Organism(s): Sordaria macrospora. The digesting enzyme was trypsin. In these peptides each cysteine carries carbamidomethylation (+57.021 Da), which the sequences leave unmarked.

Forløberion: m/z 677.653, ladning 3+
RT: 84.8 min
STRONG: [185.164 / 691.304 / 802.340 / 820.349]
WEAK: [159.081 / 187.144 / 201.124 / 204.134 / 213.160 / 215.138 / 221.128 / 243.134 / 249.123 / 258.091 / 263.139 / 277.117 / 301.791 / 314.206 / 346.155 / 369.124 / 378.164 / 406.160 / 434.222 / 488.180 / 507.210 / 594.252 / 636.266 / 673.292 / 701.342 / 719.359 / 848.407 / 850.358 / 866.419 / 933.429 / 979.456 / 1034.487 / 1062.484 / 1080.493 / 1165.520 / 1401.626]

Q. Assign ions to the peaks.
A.
* 204.134 = y(2)
* 434.222 = y(4)
* 594.252 = y(5)
* 691.304 = y(6)
* 346.155 = y(6)(2+)
* 820.349 = y(7)
* 933.429 = y(8)
* 1034.487 = y(9)
* 1165.520 = y(10)
* 213.160 = b(2)
* 314.206 = b(3)
* 719.359 = b(6)
* 866.419 = b(7)
* 673.292 = y(6)-H2O
* 802.340 = y(7)-H2O
* 701.342 = b(6)-H2O
* 848.407 = b(7)-H2O
* 979.456 = b(8)-H2O
* 1080.493 = b(9)-H2O
* 185.164 = a(2)
* 187.144 = int LT-CO
* 215.138 = int LT
* 221.128 = int TF-CO
* 243.134 = int IE
* 249.123 = int TF
* 258.091 = int PC
* 277.117 = int FE
* 378.164 = int TFE
* 406.160 = int FEE
* 488.180 = int EPCT
* 507.210 = int TFEE

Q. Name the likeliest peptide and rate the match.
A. VLTFEEFMTIEPCTEGK - 99%

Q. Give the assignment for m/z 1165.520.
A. m/z 1165.520, ion y(10), the last 10 residues (MTIEPCTEGK), charge 1+.